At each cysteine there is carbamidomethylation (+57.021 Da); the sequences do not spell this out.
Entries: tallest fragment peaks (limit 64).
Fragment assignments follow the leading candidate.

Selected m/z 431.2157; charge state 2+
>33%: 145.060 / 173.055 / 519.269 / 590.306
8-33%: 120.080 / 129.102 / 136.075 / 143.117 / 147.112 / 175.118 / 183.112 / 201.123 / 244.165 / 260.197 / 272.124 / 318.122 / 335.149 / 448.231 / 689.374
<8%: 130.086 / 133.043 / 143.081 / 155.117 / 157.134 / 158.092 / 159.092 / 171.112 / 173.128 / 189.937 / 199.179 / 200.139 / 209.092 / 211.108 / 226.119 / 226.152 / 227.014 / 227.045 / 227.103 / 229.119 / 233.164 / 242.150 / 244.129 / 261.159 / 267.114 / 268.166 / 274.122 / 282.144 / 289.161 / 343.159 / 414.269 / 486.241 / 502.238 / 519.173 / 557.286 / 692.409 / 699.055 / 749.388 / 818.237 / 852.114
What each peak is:
ion	m/z
b1	173.055
y5	590.306
y4	519.269
a1	145.060
y6	689.374
y1	175.118
y3	448.231
b2	272.124
y2-NH3	318.122
VA-CO internal	143.117
y2	335.149
b3	343.159
VA internal	171.112
a2	244.129
y1-NH3	158.092
AA internal	143.081
LC internal	274.122
y4-NH3	502.238
VAA internal	242.150
imm C(cam)	133.043
Rank 1: [Carbamyl]-EVAALCR [90%]
Mods: carbamylation on the N-terminus
Calculated mass: 860.4174 Da
Share of listed intensity explained: 69%
Organism: Homo sapiens
Stretches of unproven order: none

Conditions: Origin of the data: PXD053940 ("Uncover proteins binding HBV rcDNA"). Taxon: Homo sapiens. Sample details: strain: HepG2-NTCP-K7; material: cell extract; time: 5 min; extract: streptavidin bead pull-down, urea elution. The protease here was trypsin. The spectra come from Orbitrap Exploris 480, and fragmentation was by HCD.